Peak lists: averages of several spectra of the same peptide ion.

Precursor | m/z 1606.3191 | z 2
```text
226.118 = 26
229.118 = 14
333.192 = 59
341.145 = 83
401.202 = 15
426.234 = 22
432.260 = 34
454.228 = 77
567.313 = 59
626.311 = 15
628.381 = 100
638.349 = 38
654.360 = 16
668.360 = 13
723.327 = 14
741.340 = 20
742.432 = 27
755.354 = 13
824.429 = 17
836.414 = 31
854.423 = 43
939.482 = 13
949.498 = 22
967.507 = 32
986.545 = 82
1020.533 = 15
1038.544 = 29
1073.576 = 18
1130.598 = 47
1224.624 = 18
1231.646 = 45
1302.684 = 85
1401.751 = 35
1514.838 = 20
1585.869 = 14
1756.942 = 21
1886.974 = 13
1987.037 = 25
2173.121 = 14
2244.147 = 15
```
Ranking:
* VEATPQDIIAWTEGN(+0.98)ALVATGSPFNPVVWK (very strong, 99%)
Formula: C148H223N35O45
Bonds covered: 20 of 29
Explained peaks:
333.19	y_2+ +WK
432.26	y_3+ +V
628.38	y_5+ +PV
986.55	y_8+ +PFN
1073.58	y_9+ +S
1130.60	y_10+ +G
1231.65	y_11+ +T
1302.68	y_12+ +A
1401.75	y_13+ +V
1514.84	y_14+ +L
1585.87	y_15+ +A
1886.97	y_18+ +EGN(+0.98)
229.12	b_2+ +VE
401.20	b_4+ +AT
626.31	b_6+ +PQ
741.34	b_7+ +D
854.42	b_8+ +I
967.51	b_9+ +I
1038.54	b_10+ +A
1224.62	b_11+ +W
723.33	b_7-H2O+
836.41	b_8-H2O+
949.50	b_9-H2O+
1020.53	b_10-H2O+
226.12	internal-PQ
341.15	internal-PQD
454.23	internal-PQDI
567.31	internal-PQDII
638.35	internal-PQDIIA
654.36	internal-PFNPVV

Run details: Source species: Escherichia coli. Ions fragmented via HCD.